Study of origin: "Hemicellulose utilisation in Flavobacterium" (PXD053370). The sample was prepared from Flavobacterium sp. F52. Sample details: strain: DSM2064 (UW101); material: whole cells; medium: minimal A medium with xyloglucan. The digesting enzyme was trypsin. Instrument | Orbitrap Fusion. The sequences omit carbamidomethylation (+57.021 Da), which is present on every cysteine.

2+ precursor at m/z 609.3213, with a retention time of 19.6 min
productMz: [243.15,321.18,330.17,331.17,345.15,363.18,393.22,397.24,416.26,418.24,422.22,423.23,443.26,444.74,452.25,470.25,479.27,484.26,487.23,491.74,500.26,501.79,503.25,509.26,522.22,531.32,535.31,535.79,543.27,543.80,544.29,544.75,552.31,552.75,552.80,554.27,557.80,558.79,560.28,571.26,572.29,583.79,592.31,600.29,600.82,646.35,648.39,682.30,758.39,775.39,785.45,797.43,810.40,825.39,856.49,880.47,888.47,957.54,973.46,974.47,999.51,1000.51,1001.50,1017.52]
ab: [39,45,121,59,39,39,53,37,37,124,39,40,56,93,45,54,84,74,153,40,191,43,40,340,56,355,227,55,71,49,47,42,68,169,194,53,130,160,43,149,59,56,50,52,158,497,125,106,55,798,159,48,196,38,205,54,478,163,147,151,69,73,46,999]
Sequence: TVEIEDLKDR - 0.99
Molecular formula: C51H88N14O20; Intensity explained: 54%; Bond coverage: 7 of 9; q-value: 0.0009; Order taken from the database: K8-R10
Matched peaks: 330.17: b3, 418.24: y3, 443.26: b4, 444.74: y7^2, 500.26: y8-H2O^2, 509.26: y8^2, 531.32: y4, 558.79: y9^2, 572.29: b5, 600.82: precursor-NH3^2, 646.35: y5, 775.39: y6, 888.47: y7, 999.51: y8-H2O, 1000.51: y8-H2O+i, 1017.52: y8
Apparently also in the isolation window: NFTAHIITSSK (2+), giving 422.22: y4, 535.31: y5, 571.26: b5, 648.39: y6, 785.45: y7, 797.43: b7, 856.49: y8, 957.54: y9